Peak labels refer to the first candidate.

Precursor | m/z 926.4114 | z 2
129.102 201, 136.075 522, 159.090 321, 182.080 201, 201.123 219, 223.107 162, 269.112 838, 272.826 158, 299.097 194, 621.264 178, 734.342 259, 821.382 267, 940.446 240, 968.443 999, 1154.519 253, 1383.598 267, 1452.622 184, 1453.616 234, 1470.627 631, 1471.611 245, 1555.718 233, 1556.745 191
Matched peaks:
| m/z | ion |
|---|---|
| 136.075 | imm Y |
| 159.090 | imm W |
| 182.080 | y1 |
| 201.123 | internal LS |
| 269.112 | y2 |
| 621.264 | b5 |
| 734.342 | b6 |
| 821.382 | b7 |
| 940.446 | a8 |
| 968.443 | b8 |
| 1154.519 | b9 |
| 1383.598 | b11 |
| 1452.622 | b12-H2O |
| 1453.616 | b12-NH3 |
| 1470.627 | b12 |
Putative peptide: DREGYLSFWNDSISY
Confidence in the match: very high
Molecular formula: C84H114N20O28
Theoretical neutral mass: 1850.8111 Da
Error: -1.6 ppm
Intensity explained: 80%
Source protein: Vacuolar protein sorting-associated protein 74 (VPS74, Q06385)
Taxon: Saccharomyces cerevisiae
Observed mass: 1850.808 Da
Termini: one end was not made by the enzyme
Residues whose order the peaks leave open: D1-Y5, N10-D11

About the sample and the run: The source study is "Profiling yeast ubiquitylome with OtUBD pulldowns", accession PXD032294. Source organism: Saccharomyces cerevisiae. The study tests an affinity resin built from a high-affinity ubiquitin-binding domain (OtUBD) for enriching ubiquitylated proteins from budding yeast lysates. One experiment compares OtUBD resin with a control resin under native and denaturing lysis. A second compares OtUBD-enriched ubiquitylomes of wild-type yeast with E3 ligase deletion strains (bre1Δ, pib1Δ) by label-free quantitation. Conditions of this sample: material: whole cell lysate, affinity pulldown eluate; medium: YPD; time: mid-exponential phase. Digest: trypsin. Instrument used: Q Exactive.